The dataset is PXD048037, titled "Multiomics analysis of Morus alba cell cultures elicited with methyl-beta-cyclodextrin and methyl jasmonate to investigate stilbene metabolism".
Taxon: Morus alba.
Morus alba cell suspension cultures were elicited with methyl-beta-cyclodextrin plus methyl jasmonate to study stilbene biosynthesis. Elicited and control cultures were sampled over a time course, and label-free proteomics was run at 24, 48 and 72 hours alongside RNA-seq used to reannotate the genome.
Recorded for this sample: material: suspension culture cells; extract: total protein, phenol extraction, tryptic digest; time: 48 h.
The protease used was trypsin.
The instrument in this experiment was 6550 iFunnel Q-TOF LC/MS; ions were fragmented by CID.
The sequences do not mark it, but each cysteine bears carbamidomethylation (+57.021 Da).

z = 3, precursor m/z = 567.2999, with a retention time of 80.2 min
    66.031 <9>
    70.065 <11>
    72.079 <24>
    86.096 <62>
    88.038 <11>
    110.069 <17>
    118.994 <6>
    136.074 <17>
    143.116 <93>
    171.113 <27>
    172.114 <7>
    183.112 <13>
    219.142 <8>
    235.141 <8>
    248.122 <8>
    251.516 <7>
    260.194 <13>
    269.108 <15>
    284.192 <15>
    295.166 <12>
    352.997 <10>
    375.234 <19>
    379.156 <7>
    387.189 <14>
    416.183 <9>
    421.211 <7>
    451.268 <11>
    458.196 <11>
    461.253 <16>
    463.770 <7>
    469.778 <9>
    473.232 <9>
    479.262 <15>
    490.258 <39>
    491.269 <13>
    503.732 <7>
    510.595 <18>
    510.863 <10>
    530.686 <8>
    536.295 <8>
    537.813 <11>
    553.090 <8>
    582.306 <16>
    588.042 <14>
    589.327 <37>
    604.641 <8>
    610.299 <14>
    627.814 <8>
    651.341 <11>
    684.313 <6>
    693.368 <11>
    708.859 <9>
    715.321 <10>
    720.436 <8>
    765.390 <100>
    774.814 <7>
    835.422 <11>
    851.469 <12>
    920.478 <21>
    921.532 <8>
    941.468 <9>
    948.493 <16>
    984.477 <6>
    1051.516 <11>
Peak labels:
y3: 375.234
y4: 490.258
y5: 589.327
y5^2: 295.166
y8: 920.478
y9: 1051.516
y11^2: 651.341
y12^2: 708.859
y13^2: 765.390
y13^3: 510.595
b2: 171.113
b3: 284.192
b9: 948.493
y4-17: 473.232
a2: 143.116
internal LDIH: 479.262
P immonium: 70.065
V immonium: 72.079
L/I immonium: 86.096
D immonium: 88.038
H immonium: 110.069
Y immonium: 136.074
Assignment: GLLDIHMPAYVDSIR, very high
Chemical formula: C76H122N20O22S
Theoretical neutral mass: 1698.8763 Da
Precursor error: +0.9 ppm
Matched intensity: 59%
Observed mass: 1698.878 Da
Order taken from the database: G1-L2, I5-H6, P8-A9, S13-R15